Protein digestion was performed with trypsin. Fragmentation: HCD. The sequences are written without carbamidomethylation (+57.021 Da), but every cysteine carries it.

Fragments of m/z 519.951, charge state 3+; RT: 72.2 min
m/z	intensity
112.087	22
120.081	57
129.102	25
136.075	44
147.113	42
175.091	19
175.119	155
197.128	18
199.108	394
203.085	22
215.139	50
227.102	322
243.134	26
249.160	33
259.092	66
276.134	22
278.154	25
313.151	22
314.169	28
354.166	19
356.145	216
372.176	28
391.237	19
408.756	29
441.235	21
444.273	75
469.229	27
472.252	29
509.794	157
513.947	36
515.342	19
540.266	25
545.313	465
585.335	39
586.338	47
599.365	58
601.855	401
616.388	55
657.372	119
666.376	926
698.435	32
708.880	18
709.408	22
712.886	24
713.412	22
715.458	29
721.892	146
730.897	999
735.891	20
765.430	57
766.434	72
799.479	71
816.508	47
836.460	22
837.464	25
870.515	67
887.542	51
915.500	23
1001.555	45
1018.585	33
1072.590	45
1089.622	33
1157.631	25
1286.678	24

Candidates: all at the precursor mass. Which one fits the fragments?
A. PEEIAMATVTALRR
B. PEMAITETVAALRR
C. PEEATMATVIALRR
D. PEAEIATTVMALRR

Answer: A (PEEIAMATVTALRR). Matched b and y ion counts: 19 for A, 5 for B, 7 for C and 8 for D.

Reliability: near certain
Fragment ions: {"112.09": "imm R-NH3", "175.09": "internal AM-CO", "175.12": "y1", "199.11": "a2", "203.09": "internal AM", "215.14": "internal EI-CO", "227.10": "b2", "243.13": "internal EI", "259.09": "internal EE", "314.17": "internal EIA", "354.17": "internal EEI-H2O", "356.15": "b3", "372.18": "internal EEI", "408.76": "y7++", "441.24": "a4", "444.27": "y8++", "469.23": "b4", "509.79": "y9++", "513.95": "p-H2O+++", "515.34": "y4", "540.27": "b5", "545.31": "y10++", "599.37": "y5-NH3", "601.86": "y11++", "616.39": "y5", "657.37": "y12-H2O++", "666.38": "y12++", "698.44": "y6-NH3", "715.46": "y6", "721.89": "y13-H2O++", "730.90": "y13++", "799.48": "y7-NH3", "816.51": "y7", "870.52": "y8-NH3", "887.54": "y8", "1001.56": "y9-NH3", "1018.59": "y9", "1072.59": "y10-NH3", "1089.62": "y10"}